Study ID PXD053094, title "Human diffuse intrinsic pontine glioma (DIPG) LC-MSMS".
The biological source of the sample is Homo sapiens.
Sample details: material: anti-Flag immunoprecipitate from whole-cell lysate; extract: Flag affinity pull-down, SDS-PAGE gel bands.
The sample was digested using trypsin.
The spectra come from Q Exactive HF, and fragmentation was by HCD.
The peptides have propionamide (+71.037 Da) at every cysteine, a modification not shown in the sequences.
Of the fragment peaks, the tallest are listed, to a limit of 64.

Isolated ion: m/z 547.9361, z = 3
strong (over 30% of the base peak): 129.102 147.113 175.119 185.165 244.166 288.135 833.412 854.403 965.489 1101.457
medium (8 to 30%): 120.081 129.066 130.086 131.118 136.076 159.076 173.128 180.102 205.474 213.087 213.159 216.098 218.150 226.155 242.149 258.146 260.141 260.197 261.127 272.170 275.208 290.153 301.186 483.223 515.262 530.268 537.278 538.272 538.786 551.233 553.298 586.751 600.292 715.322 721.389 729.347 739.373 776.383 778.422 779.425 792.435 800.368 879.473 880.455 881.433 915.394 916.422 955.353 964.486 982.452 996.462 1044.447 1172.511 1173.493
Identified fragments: 147.11 [y1], 218.15 [y2], 600.29 [y5], 729.35 [y6], 800.37 [y7], 915.39 [y8], 1044.45 [y9], 1101.46 [y10], 551.23 [y10(2+)], 1172.51 [y11], 586.75 [y11(2+)], 715.32 [y14(2+)], 213.16 [b2], 129.10 [y1-18], 130.09 [y1-17], 185.17 [a2], 258.15 [int. TGV]
Assignment: VLTGVAGEDAECHAAK, 0.99
Error: +2.2 ppm | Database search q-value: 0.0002 | Source protein: Importin-7 (IPO7, O95373) | Location: 725-740 | Protein's organism: Homo sapiens | Order taken from the database: V1-L2, T3-V5, C12-A14